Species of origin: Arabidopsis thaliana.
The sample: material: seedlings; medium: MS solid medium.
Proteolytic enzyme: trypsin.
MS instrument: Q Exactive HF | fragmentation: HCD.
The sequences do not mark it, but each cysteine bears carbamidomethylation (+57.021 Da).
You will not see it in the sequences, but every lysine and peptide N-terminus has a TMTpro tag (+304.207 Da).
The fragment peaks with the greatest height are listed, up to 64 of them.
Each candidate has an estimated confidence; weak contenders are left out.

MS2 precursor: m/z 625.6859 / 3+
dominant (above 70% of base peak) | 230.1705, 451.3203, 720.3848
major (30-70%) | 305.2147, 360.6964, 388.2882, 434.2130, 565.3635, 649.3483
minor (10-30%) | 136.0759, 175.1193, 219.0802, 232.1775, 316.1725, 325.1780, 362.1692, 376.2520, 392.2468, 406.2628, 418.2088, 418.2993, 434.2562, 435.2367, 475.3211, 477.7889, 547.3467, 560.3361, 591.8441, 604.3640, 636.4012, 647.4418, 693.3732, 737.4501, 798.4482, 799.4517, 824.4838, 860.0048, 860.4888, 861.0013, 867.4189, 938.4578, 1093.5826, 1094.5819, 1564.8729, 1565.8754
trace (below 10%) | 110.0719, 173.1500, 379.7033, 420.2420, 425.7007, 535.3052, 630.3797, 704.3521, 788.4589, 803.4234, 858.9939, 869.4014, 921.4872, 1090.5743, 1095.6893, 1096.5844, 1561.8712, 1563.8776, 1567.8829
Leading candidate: TATDIDSKPYR - very strong, 99%
Modifications: only the fixed ones | Elemental formula: C70[13C]14H137N17[15N]4O26 | Monoisotopic mass: 1874.0395 Da | Precursor error: -1.9 ppm | Intensity explained: 19% | Bond coverage: 6 of 10 | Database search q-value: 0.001 | Neutral mass: 1874.036 Da | Order taken from the database: A2-D4, S7-K8, P9-Y10
Fragment assignments:
| m/z | ion |
|---|---|
| 305.2147 | cleaved tag |
| 175.1193 | y(1) |
| 136.0759 | imm. Y |
| 477.7889 | y(5)²⁺ |
| 693.3732 | b(4) |
| 418.2088 | y(3)-NH3 |
| 406.2628 | b(1) |
| 435.2367 | y(3) |
| 591.8441 | y(7)²⁺ |
| 560.3361 | b(3)-H2O |
| 921.4872 | b(6) |
| 535.3052 | y(6)²⁺ |